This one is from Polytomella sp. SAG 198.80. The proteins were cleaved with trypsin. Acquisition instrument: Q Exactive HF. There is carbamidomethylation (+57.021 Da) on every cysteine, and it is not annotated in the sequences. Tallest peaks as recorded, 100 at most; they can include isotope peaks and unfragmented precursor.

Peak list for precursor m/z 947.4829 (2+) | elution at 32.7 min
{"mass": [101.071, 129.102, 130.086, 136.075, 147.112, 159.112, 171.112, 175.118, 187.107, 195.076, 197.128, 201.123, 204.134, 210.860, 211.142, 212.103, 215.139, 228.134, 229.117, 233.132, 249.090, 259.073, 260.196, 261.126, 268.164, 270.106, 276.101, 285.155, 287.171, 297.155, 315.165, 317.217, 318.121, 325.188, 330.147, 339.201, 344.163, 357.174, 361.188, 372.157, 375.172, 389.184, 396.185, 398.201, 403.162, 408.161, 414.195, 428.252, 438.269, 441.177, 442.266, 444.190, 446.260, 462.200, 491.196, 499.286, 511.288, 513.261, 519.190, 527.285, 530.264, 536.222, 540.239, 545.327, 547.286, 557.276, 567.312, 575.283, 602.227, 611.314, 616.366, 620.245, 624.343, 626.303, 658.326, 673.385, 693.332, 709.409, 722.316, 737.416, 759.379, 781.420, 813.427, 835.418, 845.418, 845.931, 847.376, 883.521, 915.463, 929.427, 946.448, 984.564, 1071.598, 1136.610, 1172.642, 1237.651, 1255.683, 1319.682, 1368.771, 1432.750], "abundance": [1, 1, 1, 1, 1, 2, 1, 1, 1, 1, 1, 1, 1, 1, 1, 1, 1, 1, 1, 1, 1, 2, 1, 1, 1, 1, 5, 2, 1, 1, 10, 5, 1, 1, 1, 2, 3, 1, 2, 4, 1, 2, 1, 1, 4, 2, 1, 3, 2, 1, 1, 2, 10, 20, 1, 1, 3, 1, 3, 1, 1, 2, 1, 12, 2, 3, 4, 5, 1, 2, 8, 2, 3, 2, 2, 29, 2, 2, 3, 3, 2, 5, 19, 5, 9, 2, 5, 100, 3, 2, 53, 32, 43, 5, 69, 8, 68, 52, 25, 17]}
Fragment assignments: [(147.112, "y(1)"), (260.196, "y(2)"), (317.217, "y(3)"), (446.260, "y(4)"), (545.327, "y(5)"), (616.366, "y(6)"), (673.385, "y(7)"), (883.521, "y(9)"), (442.266, "y(9) 2+"), (984.564, "y(10)"), (1071.598, "y(11)"), (1172.642, "y(12)"), (1319.682, "y(13)"), (187.107, "b(2)"), (315.165, "b(3)"), (462.200, "b(4)"), (575.283, "b(5)"), (722.316, "b(6)"), (129.102, "y(1)-H2O"), (130.086, "y(1)-NH3"), (428.252, "y(4)-H2O"), (1255.683, "y(13)-CH4SO"), (1368.771, "y(14)-CH4SO"), (297.155, "b(3)-H2O"), (398.201, "b(4)-CH4SO"), (444.190, "b(4)-H2O"), (511.288, "b(5)-CH4SO"), (557.276, "b(5)-H2O"), (159.112, "a(2)"), (287.171, "a(3)"), (547.286, "a(5)"), (171.112, "int IG"), (201.123, "int VE-CO"), (211.142, "int PI"), (228.134, "int VQ"), (229.117, "int VE"), (233.132, "int M[Oxidation]I-CO"), (249.090, "int M[Oxidation]T"), (261.126, "int M[Oxidation]I"), (268.164, "int PIG"), (276.101, "int QM[Oxidation]"), (339.201, "int PIGA"), (357.174, "int GAVE"), (389.184, "int QM[Oxidation]I"), (408.161, "int M[Oxidation]IM[Oxidation]"), (438.269, "int PIGAV"), (536.222, "int QM[Oxidation]IM[Oxidation]"), (567.312, "int PIGAVE"), (101.071, "imm. Q")]
Peptide call: SVQM[Oxidation]IM[Oxidation]TSTPIGAVEGLK (prob. 0.99)
Monoisotopic mass: 1892.9587 Da
Share of listed intensity explained: 74%
Bond coverage: 15 of 17
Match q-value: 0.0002
From protein: 3-hydroxyacyl-CoA dehydrogenase (PPAR00522_LOCUS4198, A0A7S0UTE4)
Neutral mass: 1892.951 Da